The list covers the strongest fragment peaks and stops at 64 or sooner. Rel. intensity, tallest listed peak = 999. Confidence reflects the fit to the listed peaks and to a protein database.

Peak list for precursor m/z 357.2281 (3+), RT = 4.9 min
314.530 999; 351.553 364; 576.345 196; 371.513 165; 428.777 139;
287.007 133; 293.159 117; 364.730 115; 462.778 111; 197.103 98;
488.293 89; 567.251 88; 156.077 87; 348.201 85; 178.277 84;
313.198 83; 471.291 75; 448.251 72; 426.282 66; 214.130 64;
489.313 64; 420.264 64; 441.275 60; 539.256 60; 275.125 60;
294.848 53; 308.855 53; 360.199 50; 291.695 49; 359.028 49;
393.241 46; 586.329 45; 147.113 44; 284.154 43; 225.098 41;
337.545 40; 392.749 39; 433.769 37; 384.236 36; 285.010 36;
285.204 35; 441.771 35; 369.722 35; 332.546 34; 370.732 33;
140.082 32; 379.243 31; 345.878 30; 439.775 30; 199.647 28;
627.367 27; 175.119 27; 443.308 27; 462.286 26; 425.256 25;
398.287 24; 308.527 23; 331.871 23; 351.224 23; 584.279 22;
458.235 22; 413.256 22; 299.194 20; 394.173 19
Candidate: GRVIRGQRK
Probability: 99%
Next best: n/a
PTMs: none; Calculated monoisotopic mass: 1068.6628 Da; Error: -0.3 ppm; Bond coverage: 6 of 8; Neutral mass: 1068.662 Da
Peaks accounted for: 351.553 is parent-NH3+++; 428.777 is y7++; 197.103 is b2-NH3; 488.293 is y4; 313.198 is b3; 426.282 is b4; 214.130 is b2; 420.264 is y7-NH3++; 291.695 is b5++; 147.113 is y1; 384.236 is b7++; 285.204 is a3; 370.732 is y6-NH3++; 379.243 is y6++; 627.367 is y5-NH3; 462.286 is b8++; 398.287 is a4; 351.224 is parent-H2O+++

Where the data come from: The study's record names Homo sapiens and Mus musculus. Recorded for this sample: genotype: JMJD5 catalytically dead mutant. Digestion enzyme: trypsin. For these measurements the instrument was Orbitrap Fusion Lumos and fragmentation was done by HCD.